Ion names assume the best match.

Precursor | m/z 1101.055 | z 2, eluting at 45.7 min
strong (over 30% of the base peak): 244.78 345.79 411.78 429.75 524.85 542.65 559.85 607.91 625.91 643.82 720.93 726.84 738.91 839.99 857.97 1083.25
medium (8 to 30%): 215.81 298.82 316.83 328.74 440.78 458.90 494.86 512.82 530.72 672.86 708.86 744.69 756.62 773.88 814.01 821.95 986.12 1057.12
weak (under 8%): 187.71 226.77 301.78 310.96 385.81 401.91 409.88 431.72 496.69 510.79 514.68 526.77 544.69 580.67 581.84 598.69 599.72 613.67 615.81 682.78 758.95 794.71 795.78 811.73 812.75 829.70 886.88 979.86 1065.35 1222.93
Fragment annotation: none
Candidate sequences: none found

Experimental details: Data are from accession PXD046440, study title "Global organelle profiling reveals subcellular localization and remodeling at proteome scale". The study covers Homo sapiens and Human coronavirus OC43. Recorded for this sample: strain: HEK293; material: cells. Peptides were generated by digestion with trypsin. The peptide ions were fragmented by HCD; the mass spectrometer was Orbitrap Fusion Lumos. Expect fragment mass errors of up to 0.5 m/z.